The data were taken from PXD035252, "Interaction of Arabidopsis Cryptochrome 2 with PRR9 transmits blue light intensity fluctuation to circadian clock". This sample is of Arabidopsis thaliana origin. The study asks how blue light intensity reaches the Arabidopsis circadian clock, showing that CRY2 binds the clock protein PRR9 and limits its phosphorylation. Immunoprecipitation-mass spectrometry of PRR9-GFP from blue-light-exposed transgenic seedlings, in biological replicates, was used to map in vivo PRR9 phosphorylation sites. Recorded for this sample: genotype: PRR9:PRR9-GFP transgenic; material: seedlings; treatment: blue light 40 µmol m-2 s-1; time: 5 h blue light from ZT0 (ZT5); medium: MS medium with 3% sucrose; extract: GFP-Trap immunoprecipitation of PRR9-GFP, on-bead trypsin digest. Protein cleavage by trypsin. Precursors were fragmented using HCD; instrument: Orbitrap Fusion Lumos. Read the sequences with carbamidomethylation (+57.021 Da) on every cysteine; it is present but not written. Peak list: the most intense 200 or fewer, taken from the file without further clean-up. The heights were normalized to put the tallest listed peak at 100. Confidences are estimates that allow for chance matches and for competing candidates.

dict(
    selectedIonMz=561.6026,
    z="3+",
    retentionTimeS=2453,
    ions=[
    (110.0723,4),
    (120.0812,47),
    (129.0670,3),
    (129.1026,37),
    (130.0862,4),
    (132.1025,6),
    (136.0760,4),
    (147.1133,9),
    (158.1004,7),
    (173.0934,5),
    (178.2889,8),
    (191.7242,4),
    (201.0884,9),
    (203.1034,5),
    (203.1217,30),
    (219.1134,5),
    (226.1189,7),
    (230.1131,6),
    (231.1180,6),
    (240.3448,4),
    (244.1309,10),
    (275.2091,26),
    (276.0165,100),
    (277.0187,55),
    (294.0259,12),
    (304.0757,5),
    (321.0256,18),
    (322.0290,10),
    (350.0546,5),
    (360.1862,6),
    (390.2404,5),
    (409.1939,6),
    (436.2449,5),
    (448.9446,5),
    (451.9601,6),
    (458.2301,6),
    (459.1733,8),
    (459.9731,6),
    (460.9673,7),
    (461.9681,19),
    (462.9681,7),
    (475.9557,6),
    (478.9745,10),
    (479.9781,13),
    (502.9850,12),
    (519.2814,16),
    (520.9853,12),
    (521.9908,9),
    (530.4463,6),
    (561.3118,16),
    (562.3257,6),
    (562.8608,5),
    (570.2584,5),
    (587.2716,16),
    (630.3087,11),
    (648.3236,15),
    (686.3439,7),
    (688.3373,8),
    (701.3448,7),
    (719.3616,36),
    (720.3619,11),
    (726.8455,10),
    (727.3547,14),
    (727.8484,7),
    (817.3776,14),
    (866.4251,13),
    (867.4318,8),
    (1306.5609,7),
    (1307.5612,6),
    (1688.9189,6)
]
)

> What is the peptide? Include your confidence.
{"MVKEAEEFAEEDKK": "99%"}

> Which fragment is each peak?
F immonium = 120.0812, y1-H2O = 129.1026, y6 = 719.3616, a2 = 203.1217, y2 = 275.2091, y4 = 519.2814, y5 = 648.3236, b7 = 817.3776, y7 = 866.4251, y5-H2O = 630.3087, y6 M+1 = 720.3619, y12++ = 726.8455, y1 = 147.1133, int EAEE = 459.1733, y7 M+1 = 867.4318, b6 = 688.3373, y6-H2O = 701.3448, b2 = 231.1180, int KEAE = 458.2301, y6++ = 360.1862, b7++ = 409.1939, y3 = 390.2404, y1-NH3 = 130.0862